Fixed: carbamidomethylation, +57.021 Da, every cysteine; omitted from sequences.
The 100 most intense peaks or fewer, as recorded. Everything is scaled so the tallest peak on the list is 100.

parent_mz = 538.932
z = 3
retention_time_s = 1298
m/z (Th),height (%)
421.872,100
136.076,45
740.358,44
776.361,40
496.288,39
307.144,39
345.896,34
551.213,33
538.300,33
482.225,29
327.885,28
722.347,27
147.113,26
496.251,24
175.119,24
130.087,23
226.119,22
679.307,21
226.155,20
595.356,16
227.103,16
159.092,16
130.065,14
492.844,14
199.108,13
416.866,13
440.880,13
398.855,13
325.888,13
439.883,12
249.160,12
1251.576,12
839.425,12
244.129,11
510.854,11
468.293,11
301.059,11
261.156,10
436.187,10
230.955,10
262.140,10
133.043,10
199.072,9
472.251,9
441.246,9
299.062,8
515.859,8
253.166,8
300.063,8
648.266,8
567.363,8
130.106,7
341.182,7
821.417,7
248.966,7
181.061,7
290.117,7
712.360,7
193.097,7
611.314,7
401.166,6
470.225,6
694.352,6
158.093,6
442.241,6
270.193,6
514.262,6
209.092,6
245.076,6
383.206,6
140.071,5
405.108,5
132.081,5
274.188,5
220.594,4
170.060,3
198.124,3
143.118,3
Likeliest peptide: EDIRPEVPKDECK
Match probability: 0.99
Modified residues: only the fixed ones
Monoisotopic mass: 1613.7719 Da
Share of listed intensity explained: 35%
Cleavages seen: 10 of 12
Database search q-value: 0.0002
Precursor neutral mass: 1613.774 Da
Annotation: {"147.11": "y1", "307.14": "y2", "436.19": "y3", "551.21": "y4", "679.31": "y5", "776.36": "y6", "245.08": "b2", "514.26": "b4", "611.31": "b5", "740.36": "b6", "839.43": "b7", "130.09": "y1-NH3", "290.12": "y2-NH3", "496.25": "b4-H2O", "722.35": "b6-H2O", "821.42": "b7-H2O", "712.36": "a6", "341.18": "int. PKD", "383.21": "int. RPE", "405.11": "int. DEC", "470.23": "int. PKDE", "496.29": "int. IRPE", "133.04": "imm(C(cam))"}

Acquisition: Taxonomy: Equus caballus. Proteins were proteolysed with trypsin. The spectra were recorded on Q Exactive.